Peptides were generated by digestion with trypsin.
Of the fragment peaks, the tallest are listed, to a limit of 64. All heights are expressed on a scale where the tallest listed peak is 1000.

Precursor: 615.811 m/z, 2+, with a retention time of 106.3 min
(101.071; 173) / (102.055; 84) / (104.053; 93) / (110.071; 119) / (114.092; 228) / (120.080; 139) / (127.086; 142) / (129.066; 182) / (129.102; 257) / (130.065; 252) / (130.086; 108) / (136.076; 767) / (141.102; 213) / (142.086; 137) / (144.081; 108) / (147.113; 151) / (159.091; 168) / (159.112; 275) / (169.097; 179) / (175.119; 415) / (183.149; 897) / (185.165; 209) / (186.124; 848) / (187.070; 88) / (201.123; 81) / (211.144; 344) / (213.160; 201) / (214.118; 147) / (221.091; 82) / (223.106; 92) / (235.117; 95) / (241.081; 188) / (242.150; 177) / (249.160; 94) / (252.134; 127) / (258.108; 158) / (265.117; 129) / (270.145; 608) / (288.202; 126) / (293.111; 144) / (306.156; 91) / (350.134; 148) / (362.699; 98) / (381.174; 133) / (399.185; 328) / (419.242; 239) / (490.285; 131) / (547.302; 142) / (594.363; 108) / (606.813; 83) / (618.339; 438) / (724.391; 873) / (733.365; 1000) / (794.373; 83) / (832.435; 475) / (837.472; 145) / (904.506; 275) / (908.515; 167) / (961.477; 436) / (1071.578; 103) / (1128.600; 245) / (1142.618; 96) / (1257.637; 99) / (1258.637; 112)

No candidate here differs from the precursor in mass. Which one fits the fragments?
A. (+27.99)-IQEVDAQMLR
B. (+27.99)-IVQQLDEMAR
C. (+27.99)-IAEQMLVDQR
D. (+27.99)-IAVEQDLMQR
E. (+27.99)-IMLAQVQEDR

The answer is A, (+27.99)-IQEVDAQMLR. Tally of matched b and y ions: 11 for A, 2 for B, 2 for C, 3 for D and 2 for E.

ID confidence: 85%
Fragment ions: immonium Q = 101.071, immonium E = 102.055, immonium M = 104.053, a1 = 114.092, b1 = 142.086, y1 = 175.119, a2 = 242.150, b2-H2O = 252.134, b2 = 270.145, y2 = 288.202, b3-H2O = 381.174, b3 = 399.185, y3 = 419.242, y4 = 547.302, y5 = 618.339, y6 = 733.365, b7-H2O = 794.373, y7 = 832.435, y8 = 961.477